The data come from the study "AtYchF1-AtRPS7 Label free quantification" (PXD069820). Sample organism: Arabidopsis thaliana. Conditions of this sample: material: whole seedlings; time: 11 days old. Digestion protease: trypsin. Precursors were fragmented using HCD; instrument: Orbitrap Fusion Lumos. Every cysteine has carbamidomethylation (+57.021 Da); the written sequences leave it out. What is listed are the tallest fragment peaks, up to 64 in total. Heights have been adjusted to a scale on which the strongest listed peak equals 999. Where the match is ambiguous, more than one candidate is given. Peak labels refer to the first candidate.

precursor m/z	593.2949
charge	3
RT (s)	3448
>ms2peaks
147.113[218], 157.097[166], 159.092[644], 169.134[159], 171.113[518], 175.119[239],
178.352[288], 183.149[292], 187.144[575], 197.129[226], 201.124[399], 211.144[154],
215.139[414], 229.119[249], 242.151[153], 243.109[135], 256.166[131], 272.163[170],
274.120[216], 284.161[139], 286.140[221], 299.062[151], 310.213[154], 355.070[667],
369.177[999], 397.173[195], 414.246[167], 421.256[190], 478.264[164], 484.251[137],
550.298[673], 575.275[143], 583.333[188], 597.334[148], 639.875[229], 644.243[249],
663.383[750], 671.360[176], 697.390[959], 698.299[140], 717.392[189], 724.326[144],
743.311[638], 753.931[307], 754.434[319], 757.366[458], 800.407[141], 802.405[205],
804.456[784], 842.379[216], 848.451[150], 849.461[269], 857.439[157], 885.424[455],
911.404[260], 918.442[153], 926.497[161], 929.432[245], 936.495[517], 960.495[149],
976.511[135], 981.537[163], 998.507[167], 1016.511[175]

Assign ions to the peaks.
m/z 175.119: y(1) +R
m/z 421.256: y(3) +VF
m/z 550.298: y(4) +E
m/z 663.383: y(5) +I
m/z 849.461: y(6) +W
m/z 936.495: y(7) +S
m/z 644.243: b(6)
m/z 743.311: b(7) +V
m/z 842.379: b(8) +V
m/z 911.404: b(9)-H2O
m/z 256.166: int. GVV
m/z 159.092: Imm-W

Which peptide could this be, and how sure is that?
1) NGHDYGVVSWIEVFR [99%]

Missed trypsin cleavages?
Missed cleavages: none.

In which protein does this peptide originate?
MD-2-related lipid recognition domain-containing protein (MRO11.13, Q9FF97), residues 34 to 48.